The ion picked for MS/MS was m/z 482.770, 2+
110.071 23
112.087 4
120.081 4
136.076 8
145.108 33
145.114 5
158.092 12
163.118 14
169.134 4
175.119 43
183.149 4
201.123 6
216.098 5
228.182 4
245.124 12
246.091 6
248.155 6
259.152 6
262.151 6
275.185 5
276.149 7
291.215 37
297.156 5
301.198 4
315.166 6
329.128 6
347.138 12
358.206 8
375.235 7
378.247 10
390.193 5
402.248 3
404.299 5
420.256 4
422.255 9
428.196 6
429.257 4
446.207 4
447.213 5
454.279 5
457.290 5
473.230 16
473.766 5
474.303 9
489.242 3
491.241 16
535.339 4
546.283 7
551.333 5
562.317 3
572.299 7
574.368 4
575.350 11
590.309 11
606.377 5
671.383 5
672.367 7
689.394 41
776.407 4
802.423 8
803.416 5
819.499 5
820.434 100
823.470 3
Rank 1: (+144.10)-MNTVLSR (secure)
Modified residues: an iTRAQ 4-plex tag on the N-terminus
Chemical formula: C37[13C]3H73N12[15N]O12S
Calculated mass: 963.5293 Da
Bond coverage: 6 of 6
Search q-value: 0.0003
Source protein: Signal peptidase complex subunit 3 (Spcs3, Q6ZWQ7)
Position in protein: 1-7
Organism: Mus musculus
Precursor neutral mass: 963.525 Da
Fragment assignments: Imm-R-NH3 at 112.087, tag ion at 145.108, y1-NH3 at 158.092, y1 at 175.119, y2-NH3 at 245.124, a1 at 248.155, y2 at 262.151, b1 at 276.149, internal NTV-H2O at 297.156, internal NTV at 315.166, y3-NH3 at 358.206, y3 at 375.235, b2 at 390.193, b3-H2O at 473.230, prec-H2O 2+ at 473.766, y4 at 474.303, b3 at 491.241, a4 at 562.317, b4-H2O at 572.299, y5 at 575.350, b4 at 590.309, y6-H2O at 671.383, y6-NH3 at 672.367, y6 at 689.394

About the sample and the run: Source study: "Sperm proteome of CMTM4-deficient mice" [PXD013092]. The material is from Mus musculus. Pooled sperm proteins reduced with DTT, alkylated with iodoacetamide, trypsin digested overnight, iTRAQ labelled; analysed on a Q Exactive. Conditions of this sample: material: sperm; itraq mix: Cmtm4 knockout and wild type. Proteolysis was carried out with trypsin. Spectra from Q Exactive.